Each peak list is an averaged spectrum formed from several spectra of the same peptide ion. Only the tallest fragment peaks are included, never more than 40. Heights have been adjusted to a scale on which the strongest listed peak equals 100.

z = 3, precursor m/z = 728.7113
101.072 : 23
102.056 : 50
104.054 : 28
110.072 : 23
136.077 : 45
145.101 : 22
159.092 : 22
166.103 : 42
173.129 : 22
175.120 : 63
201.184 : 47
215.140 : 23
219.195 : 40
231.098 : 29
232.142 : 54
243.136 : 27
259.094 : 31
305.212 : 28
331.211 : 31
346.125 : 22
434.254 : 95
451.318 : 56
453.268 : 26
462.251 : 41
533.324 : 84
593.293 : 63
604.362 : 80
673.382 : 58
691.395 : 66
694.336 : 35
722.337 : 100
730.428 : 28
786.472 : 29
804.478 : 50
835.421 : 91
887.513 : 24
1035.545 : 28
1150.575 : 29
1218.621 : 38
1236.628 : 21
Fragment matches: 175.120 -> y1 +R | 232.142 -> y2 +G | 331.211 -> y3 +V | 462.251 -> y4 +M | 593.293 -> y5 +M | 722.337 -> y6 +E | 835.421 -> y7 +I | 1035.545 -> y9 +SL | 1150.575 -> y10 +D | 434.254 -> b1 +[iTRAQ8plex]-E | 533.324 -> b2 +V | 604.362 -> b3 +A | 691.395 -> b4 +S | 804.478 -> b5 +L | 1236.628 -> b9 | 673.382 -> b4-H2O | 786.472 -> b5-H2O | 887.513 -> b6-H2O | 1218.621 -> b9-H2O | 215.140 -> internal LT | 231.098 -> internal TE | 243.136 -> internal IE | 346.125 -> internal TED | 102.056 -> imm. E | 104.054 -> imm. M | 305.212 -> tag ion
Peptide call: [iTRAQ8plex]-EVASLTEDSLIEMMVGR - 0.99
Modified residues: an iTRAQ 8-plex tag on the N-terminus
Calculated mass: 2183.1121 Da
Backbone bonds with an ion: 15 of 16
From protein: Ribose import ATP-binding protein RbsA (rbsA, P04983)
Taxon: Escherichia coli
Residues the ladder does not order: T6-E7

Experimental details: The material is from Escherichia coli. Fragmentation used: HCD.